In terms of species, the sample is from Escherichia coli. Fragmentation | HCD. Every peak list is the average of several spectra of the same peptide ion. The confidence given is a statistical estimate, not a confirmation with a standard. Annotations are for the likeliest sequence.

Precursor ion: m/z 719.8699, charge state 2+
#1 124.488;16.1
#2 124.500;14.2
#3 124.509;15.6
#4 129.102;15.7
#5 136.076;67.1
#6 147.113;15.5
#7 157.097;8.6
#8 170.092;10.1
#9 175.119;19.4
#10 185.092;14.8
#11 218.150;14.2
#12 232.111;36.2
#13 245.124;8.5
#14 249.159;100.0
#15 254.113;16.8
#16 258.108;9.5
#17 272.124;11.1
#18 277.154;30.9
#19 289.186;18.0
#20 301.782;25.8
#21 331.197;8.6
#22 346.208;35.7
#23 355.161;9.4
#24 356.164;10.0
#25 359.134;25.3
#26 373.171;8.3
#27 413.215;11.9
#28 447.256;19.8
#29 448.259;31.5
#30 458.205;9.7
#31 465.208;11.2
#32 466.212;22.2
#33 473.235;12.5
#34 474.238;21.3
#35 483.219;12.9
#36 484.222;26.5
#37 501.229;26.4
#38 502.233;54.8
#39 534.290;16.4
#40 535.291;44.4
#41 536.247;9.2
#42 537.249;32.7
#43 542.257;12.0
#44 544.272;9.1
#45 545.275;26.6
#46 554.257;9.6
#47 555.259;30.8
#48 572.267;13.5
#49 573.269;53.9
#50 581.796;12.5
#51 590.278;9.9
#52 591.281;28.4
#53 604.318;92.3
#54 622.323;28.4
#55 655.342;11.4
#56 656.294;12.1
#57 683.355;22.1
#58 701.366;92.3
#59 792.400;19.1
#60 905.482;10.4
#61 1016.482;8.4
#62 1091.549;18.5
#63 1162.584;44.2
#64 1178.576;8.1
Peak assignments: y1 +K 147.113, y3 +HE 413.215, y4 +E 542.257, y5 +I 655.342, y6 +H 792.400, y7 +I 905.482, y9 +GE 1091.549, y10 +A 1162.584, y10++ 581.796, b2 +YI 277.154, y1-H2O 129.102, a2 249.159, int. AGE 258.108, imm. Y 136.076
Best candidate: YIAGEIHIEHEK, probability 0.99
Mods: none; Theoretical neutral mass: 1437.7252 Da; Taxon: Escherichia coli; Order taken from the database: Y1-I2, G4-E5, H10-E11